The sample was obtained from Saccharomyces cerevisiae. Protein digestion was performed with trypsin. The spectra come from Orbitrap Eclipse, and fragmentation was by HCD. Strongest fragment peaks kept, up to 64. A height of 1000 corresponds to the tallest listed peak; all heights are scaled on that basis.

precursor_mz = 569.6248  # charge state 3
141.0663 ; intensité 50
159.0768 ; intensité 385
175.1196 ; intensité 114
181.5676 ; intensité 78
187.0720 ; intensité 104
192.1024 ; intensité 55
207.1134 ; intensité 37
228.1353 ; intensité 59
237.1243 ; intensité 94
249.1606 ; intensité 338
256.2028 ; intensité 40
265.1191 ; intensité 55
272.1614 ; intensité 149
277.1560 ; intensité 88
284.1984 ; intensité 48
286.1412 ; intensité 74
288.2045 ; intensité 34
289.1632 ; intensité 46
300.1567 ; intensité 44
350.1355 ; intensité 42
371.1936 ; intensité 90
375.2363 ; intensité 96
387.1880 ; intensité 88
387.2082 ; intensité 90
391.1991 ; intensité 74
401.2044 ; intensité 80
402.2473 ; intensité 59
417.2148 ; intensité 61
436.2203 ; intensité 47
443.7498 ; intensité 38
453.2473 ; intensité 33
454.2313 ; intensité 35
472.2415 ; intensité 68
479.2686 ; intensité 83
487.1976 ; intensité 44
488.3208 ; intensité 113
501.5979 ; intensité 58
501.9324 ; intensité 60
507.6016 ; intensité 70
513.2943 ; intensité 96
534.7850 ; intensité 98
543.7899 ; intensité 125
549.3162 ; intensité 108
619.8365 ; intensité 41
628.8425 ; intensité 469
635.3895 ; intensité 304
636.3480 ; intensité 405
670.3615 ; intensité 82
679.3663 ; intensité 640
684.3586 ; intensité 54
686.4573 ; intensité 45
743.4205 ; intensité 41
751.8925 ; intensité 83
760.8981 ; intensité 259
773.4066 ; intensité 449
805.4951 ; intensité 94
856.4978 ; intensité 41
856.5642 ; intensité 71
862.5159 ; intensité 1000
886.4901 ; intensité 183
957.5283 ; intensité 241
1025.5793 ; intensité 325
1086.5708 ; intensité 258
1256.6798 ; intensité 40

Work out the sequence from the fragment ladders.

The neutral mass is 1705.853 Da for the 3+ precursor at m/z 569.6248.

y series, C-terminal end first, starting from the mass of water plus a proton (19.018):
y1 175.1196: +156.1018 = R
y2 289.1632: +114.0436 = N
y3 402.2473: +113.0841 = L/I
y4 549.3162: +147.0689 = F
y5 636.3480: +87.0318 = S
y6 773.4066: +137.0586 = H
y7 886.4901: +113.0835 = L/I
y8 957.5283: +71.0382 = A
y9 1086.5708: +129.0425 = E
y 1256.6798: +170.1090 = a gap, perhaps A + V, or G + L/I
Last y ion to MH+: 450.18 = residues not identified by this step

Here is the b series, read from the N-terminus and starting from a proton (1.007):
b 187.0720: +186.0647 = a gap, perhaps W, or A + D, or E + G
b 350.1355: +163.0635 = Y

Given the precursor mass, the b ion at 350.1355 and the y ion at 1256.6798 break bonds that are 101.05 apart: T

The steps fix {186.0647}YT{170.1090}EALHSFLNR, where a mass stands for residues that they leave open. L = Leu or Ile.

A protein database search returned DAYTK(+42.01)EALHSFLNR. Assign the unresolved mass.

Gap 186.0647 -> DA (186.064)
Gap 170.1090 -> K(+42.01) (170.106)
Total: 1705.842 Da calculated, 1705.853 Da from the precursor.

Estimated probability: 99%
Matched peaks: 159.0768 is a2; 175.1196 is y1; 187.0720 is b2; 228.1353 is internal LN; 237.1243 is internal YT-CO; 265.1191 is internal YT; 272.1614 is internal TK(+42.01); 289.1632 is y2; 300.1567 is internal K(+42.01)E; 350.1355 is b3; 371.1936 is internal K(+42.01)EA; 387.2082 is y6++; 401.2044 is internal TK(+42.01)E; 402.2473 is y3; 443.7498 is y7++; 453.2473 is y11+++; 472.2415 is internal TK(+42.01)EA; 479.2686 is y8++; 507.6016 is y12+++; 534.7850 is y9-H2O++; 543.7899 is y9++; 549.3162 is y4; 619.8365 is y10-H2O++; 628.8425 is y10++; 636.3480 is y5; 670.3615 is y11-H2O++; 679.3663 is y11++; 751.8925 is y12-H2O++; 760.8981 is y12++; 773.4066 is y6; 886.4901 is y7; 957.5283 is y8; 1086.5708 is y9; 1256.6798 is y10